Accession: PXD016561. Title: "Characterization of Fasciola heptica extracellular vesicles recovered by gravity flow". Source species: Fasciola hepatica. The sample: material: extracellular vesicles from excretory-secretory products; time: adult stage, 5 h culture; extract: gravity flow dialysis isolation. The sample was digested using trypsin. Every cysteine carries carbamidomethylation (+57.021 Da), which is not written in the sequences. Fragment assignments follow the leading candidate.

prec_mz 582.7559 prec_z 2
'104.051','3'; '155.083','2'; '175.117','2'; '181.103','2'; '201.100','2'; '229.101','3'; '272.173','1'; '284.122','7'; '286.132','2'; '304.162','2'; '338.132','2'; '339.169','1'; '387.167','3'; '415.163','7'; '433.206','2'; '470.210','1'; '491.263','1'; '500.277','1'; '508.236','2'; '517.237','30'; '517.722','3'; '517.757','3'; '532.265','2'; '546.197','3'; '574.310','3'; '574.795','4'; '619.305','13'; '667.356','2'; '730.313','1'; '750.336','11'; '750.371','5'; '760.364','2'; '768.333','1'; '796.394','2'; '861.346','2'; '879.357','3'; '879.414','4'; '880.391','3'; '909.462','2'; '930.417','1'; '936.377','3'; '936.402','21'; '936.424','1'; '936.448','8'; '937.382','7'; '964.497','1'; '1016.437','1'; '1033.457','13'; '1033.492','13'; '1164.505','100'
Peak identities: 175.117 -> y1+ +R, 304.162 -> y2+ +E, 433.206 -> y3+ +E, 532.265 -> y4+ +V, 619.305 -> y5+ +S, 750.336 -> y6+ +M, 936.402 -> y8+ +GE, 1033.457 -> y9+ +P, 517.237 -> y9++, 229.101 -> b2+ +MP, 415.163 -> b4+ +GE, 546.197 -> b5+ +M, 861.346 -> b8+ +SVE, 1016.437 -> y9-NH3+, 508.236 -> y9-H2O++, 387.167 -> a4+, 1164.505 -> parent+, 284.122 -> internal PGE, 104.051 -> Imm-M
Top candidate: MPGEMSVEER (99%)
Calculated monoisotopic mass: 1163.4951 Da
Precursor error: +1.8 ppm
Backbone bonds with an ion: 8 of 9
Protein: 14-3-3 protein epsilon (D915_007669, A0A4E0R3U8)
Location: 37-46
Neutral mass: 1163.497 Da
Order taken from the database: G3-E4